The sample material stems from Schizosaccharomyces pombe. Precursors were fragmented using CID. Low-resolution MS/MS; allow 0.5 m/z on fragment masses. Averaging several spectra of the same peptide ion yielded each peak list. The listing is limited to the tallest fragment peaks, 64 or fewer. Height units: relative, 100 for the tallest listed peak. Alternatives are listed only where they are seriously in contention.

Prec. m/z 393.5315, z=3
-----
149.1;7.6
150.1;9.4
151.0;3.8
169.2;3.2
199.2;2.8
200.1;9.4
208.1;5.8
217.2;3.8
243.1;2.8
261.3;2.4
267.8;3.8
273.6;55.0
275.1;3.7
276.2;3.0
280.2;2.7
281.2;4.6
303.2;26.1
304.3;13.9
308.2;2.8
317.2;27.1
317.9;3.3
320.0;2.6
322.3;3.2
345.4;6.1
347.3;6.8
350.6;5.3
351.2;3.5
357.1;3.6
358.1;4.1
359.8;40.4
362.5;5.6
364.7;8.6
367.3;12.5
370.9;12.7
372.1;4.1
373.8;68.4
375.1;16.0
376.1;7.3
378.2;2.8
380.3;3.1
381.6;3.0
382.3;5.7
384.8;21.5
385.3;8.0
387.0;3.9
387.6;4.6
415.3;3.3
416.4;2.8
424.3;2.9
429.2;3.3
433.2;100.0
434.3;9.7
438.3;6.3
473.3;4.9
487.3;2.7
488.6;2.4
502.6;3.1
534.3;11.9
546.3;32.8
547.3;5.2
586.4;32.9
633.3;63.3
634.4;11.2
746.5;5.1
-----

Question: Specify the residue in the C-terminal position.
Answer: Arginine, R.

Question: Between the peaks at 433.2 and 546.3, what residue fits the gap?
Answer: The distance between the peaks is 113.1, which fits the residue mass of leucine or isoleucine (L/I), 113.1.

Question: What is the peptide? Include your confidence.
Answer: FRDDVIEER - very high, 99%

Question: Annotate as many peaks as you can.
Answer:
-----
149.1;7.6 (?)
150.1;9.4 (?)
151.0;3.8 (?)
169.2;3.2 (?)
199.2;2.8 (?)
200.1;9.4 (?)
208.1;5.8 (?)
217.2;3.8 (?)
243.1;2.8 (?)
261.3;2.4 (?)
267.8;3.8 (?)
273.6;55.0 (y4 2+)
275.1;3.7 (?)
276.2;3.0 (?)
280.2;2.7 (?)
281.2;4.6 (?)
303.2;26.1 (?)
304.3;13.9 (?)
308.2;2.8 (?)
317.2;27.1 (b5 2+)
317.9;3.3 (?)
320.0;2.6 (?)
322.3;3.2 (?)
345.4;6.1 (?)
347.3;6.8 (?)
350.6;5.3 (?)
351.2;3.5 (?)
357.1;3.6 (?)
358.1;4.1 (?)
359.8;40.4 (?)
362.5;5.6 (?)
364.7;8.6 (b6-H2O 2+)
367.3;12.5 (?)
370.9;12.7 (?)
372.1;4.1 (?)
373.8;68.4 (b6 2+)
375.1;16.0 (?)
376.1;7.3 (?)
378.2;2.8 (?)
380.3;3.1 (?)
381.6;3.0 (?)
382.3;5.7 (?)
384.8;21.5 (?)
385.3;8.0 (?)
387.0;3.9 (?)
387.6;4.6 (?)
415.3;3.3 (?)
416.4;2.8 (?)
424.3;2.9 (?)
429.2;3.3 (?)
433.2;100.0 (y3)
434.3;9.7 (y3 iso1)
438.3;6.3 (?)
473.3;4.9 (?)
487.3;2.7 (?)
488.6;2.4 (?)
502.6;3.1 (?)
534.3;11.9 (b4)
546.3;32.8 (y4)
547.3;5.2 (y4 iso1)
586.4;32.9 (?)
633.3;63.3 (b5)
634.4;11.2 (b5 iso1)
746.5;5.1 (b6)
-----

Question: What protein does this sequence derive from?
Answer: Sorting nexin-3 (snx3, O94291), residues 98 to 106.

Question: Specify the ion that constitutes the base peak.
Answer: The peak at m/z 433.2 belongs to y3, i.e. the last 3 residues (EER), charge 1+.